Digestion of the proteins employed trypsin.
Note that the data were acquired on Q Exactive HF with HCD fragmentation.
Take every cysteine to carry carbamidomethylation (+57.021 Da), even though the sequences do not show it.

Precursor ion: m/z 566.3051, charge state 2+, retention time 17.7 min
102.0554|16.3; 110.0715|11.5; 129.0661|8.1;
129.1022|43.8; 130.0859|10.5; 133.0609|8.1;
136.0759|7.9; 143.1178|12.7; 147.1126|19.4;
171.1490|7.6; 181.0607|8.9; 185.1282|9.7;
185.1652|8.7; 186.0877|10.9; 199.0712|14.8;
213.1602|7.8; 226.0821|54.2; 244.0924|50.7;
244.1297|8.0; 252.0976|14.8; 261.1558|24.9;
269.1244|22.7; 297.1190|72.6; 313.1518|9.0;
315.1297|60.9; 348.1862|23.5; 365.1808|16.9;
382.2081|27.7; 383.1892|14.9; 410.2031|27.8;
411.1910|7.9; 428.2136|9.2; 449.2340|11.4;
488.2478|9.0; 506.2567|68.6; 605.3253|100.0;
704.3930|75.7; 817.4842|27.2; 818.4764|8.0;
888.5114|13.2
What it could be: {"ENALVVGTSNK": "99%"}
Mods: none; Formula: C47H82N14O18; Monoisotopic mass: 1130.5932 Da; Share of listed intensity explained: 80%; Measured neutral mass: 1130.596 Da; Order not shown by the fragments: E1-N2
What each peak is:
102.0554|16.3 (a1+); 110.0715|11.5 (?); 129.0661|8.1 (?);
129.1022|43.8 (y1-H2O+); 130.0859|10.5 (y1-NH3+); 133.0609|8.1 (?);
136.0759|7.9 (?); 143.1178|12.7 (?); 147.1126|19.4 (y1+);
171.1490|7.6 (?); 181.0607|8.9 (?); 185.1282|9.7 (internal-AL);
185.1652|8.7 (internal-LV-CO); 186.0877|10.9 (internal-NA); 199.0712|14.8 (?);
213.1602|7.8 (internal-LV); 226.0821|54.2 (b2-H2O+); 244.0924|50.7 (b2+);
244.1297|8.0 (y2-NH3+); 252.0976|14.8 (?); 261.1558|24.9 (y2+);
269.1244|22.7 (?); 297.1190|72.6 (b3-H2O+); 313.1518|9.0 (?);
315.1297|60.9 (b3+); 348.1862|23.5 (y3+); 365.1808|16.9 (?);
382.2081|27.7 (?); 383.1892|14.9 (?); 410.2031|27.8 (b4-H2O+);
411.1910|7.9 (b4-NH3+); 428.2136|9.2 (b4+); 449.2340|11.4 (y4+);
488.2478|9.0 (y5-H2O+); 506.2567|68.6 (y5+); 605.3253|100.0 (y6+);
704.3930|75.7 (y7+); 817.4842|27.2 (y8+); 818.4764|8.0 (?);
888.5114|13.2 (y9+)